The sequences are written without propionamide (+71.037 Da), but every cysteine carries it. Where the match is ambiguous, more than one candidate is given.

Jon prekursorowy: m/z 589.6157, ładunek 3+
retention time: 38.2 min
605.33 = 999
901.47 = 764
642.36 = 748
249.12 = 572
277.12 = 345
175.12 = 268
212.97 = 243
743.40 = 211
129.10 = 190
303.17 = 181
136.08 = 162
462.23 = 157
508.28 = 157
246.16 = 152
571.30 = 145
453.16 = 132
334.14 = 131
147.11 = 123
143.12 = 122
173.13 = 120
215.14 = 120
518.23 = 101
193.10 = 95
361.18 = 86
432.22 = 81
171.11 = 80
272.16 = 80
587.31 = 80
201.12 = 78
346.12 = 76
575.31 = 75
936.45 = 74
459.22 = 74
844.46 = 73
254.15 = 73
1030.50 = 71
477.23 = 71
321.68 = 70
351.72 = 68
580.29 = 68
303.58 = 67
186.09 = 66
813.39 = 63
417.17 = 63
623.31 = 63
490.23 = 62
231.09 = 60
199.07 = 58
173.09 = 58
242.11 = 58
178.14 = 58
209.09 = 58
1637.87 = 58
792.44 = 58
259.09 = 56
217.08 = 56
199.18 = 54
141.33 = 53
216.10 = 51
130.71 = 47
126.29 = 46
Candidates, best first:
- VATLTSEEESDPPTYK, probability 90%
Modified residues: none
Chemical formula: C76H119N17O31
Share of listed intensity explained: 27%
Backbone bonds with an ion: 5 of 15
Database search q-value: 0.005
Residues whose order the peaks leave open: V1-A2, L4-D11, P13-Y15
Marked peaks: y5 at 605.33, y1-H2O at 129.10, y5(2+) at 303.17, imm Y at 136.08, y4 at 508.28, y1 at 147.11, a2 at 143.12, b2 at 171.11, b3 at 272.16, y5-H2O at 587.31, internal PPTY at 459.22, b3-H2O at 254.15, b8-H2O at 813.39

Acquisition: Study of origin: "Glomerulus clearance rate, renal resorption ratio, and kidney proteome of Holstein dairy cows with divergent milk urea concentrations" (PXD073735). The sample derives from Bos taurus. Sample conditions: strain: German Holstein; material: kidney cortex and medulla; medium: total mixed ration, 15% crude protein. Digestion: trypsin. Recorded on Q Exactive HF.